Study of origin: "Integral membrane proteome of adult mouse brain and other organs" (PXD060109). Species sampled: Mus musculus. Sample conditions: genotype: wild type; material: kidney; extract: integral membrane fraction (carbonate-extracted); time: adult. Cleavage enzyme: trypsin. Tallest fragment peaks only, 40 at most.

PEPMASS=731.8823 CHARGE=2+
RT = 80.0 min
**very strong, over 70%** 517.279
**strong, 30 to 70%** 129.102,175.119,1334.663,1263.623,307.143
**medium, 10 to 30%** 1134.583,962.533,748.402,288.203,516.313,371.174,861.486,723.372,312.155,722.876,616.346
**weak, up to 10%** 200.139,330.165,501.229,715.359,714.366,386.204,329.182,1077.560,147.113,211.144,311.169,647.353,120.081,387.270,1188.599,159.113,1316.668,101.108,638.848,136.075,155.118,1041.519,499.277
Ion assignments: 175.119 y_1, 1334.663 y_12, 1263.623 y_11, 1134.583 y_10, 962.533 y_8, 748.402 y_6, 288.203 y_2, 516.313 y_4, 861.486 y_7, 723.372 p-NH3(2+), 312.155 b_3-NH3, 722.876 p-H2O(2+), 200.139 b_2, 330.165 DTL internal, 501.229 b_5, 715.359 b_7, 386.204 b_4, 329.182 b_3, 1077.560 y_9, 311.169 b_3-H2O, 647.353 y_5, 387.270 y_3, 101.108 a_1
Likeliest peptide: KAEGDTLTMEVLR
Confidence: 99%
Intensity explained: 55% | Cleavages seen: 12 of 12 | Source protein: Solute carrier family 22 member 12 (Slc22a12, Q8CFZ5) | Protein positions: 309-321 | Neutral mass: 1461.750 Da | Order not shown by the fragments: none